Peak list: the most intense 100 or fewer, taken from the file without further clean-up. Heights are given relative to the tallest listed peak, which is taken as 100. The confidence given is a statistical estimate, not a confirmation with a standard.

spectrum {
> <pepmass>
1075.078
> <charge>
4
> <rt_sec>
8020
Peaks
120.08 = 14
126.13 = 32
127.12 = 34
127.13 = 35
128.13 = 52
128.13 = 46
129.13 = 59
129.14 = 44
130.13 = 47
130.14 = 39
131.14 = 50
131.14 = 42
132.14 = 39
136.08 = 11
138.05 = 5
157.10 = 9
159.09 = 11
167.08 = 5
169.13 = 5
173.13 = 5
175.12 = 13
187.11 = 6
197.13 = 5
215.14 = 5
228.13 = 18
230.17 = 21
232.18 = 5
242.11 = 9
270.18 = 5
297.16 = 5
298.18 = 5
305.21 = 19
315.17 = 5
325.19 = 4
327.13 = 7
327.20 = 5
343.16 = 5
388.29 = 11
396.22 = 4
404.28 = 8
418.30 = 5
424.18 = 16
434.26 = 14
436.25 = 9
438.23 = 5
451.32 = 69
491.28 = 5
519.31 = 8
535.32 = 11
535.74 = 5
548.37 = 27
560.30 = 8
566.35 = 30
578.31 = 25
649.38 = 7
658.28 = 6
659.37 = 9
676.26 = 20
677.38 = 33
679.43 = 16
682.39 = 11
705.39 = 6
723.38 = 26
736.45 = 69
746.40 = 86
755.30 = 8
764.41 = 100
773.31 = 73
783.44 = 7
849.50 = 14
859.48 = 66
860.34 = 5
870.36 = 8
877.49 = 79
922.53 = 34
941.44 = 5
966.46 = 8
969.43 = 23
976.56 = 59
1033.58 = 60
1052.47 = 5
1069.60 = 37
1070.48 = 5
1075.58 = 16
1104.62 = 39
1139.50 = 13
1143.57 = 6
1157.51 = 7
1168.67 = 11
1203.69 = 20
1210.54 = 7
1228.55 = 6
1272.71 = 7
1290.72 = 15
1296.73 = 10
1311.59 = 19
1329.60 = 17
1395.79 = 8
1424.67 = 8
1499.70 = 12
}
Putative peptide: [+304.2071]-EGSVSIVGAVSPPGGDFSDPVTSATLGIVQVFWGLDK[+304.2071]
P(correct): 99%
Other candidates: none close
PTMs: a TMTpro tag on the N-terminus and a TMTpro tag on K37; Calculated mass: 4296.2815 Da; Intensity explained: 76%; Backbone bonds with an ion: 20 of 36; Protein match: V-type proton ATPase catalytic subunit A (Atp6v1a, P50516)
Peak labels:
120.08	Imm-F
126.13	reporter ion
127.12	reporter ion
127.13	reporter ion
128.13	reporter ion
128.13	reporter ion
129.13	reporter ion
129.14	reporter ion
130.13	reporter ion
130.14	reporter ion
131.14	reporter ion
131.14	reporter ion
132.14	reporter ion
157.10	int(VG)
159.09	Imm-W
169.13	int(PV-CO)
187.11	int(SV)
197.13	int(PV)
215.14	int(TL)
228.13	int(VQ)
270.18	int(IVG)
298.18	int(PVT)
305.21	whole tag
315.17	int(GAVS)
327.13	int(PGGD)
327.20	int(VQV)
424.18	int(PPGGD)
434.26	b1
451.32	y1
491.28	b2
560.30	b3-H2O
566.35	y2
578.31	b3
649.38	a4
659.37	b4-H2O
677.38	b4
679.43	y3
736.45	y4
746.40	b5-H2O
764.41	b5
849.50	a6
859.48	b6-H2O
877.49	b6
922.53	y5
976.56	b7
1033.58	b8
1069.60	y6
1104.62	b9
1168.67	y7
1203.69	b10
1272.71	b11-H2O
1290.72	b11
1296.73	y8
1395.79	y9

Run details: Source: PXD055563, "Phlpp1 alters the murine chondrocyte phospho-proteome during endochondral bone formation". Sample organism: Mus musculus. Sample details: material: chondrocytes; extract: total protein (unenriched); fraction: 07. The peptides come from proteins digested with trypsin. Acquired on Orbitrap Fusion Lumos.